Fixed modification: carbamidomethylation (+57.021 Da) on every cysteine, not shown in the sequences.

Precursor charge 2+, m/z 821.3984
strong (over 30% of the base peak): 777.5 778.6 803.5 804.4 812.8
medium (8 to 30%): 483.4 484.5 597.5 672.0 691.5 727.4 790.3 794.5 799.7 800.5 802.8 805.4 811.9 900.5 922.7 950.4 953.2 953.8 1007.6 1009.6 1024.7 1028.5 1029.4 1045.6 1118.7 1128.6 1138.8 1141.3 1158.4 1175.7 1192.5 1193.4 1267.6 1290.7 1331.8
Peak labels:
* 812.8 = parent-H2O++
* 1158.4 = b11
* 1138.8 = y10
* 953.8 = y8
* 1024.7 = y9
* 484.5 = y4
* 1267.6 = y11
* 1028.5 = b10-NH3
* 597.5 = y5
* 1045.6 = b10
* 1029.4 = b10-NH3 M+1
Proposed sequence: AGDMENAENILTVMK(+6) 90%
Error: -1.4 ppm
Matched intensity: 25%
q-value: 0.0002
Protein: Leucine-rich PPR motif-containing protein, mitochondrial (Lrpprc, Q6PB66)
Protein positions: 244-258
Neutral mass: 1640.782 Da

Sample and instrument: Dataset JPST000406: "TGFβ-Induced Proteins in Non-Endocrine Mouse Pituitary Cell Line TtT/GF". Source species: Mus musculus. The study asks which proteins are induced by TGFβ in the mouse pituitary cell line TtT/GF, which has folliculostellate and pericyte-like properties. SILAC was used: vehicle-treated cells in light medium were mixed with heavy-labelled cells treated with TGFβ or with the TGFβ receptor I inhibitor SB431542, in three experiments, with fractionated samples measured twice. Sample details: strain: TtT/GF; material: cultured cells; silac mix: vehicle (light) and TGFβ (heavy); fraction: fraction 2. The peptides result from digestion with trypsin. The data come from LTQ Orbitrap. Expect fragment mass errors of up to 0.5 m/z.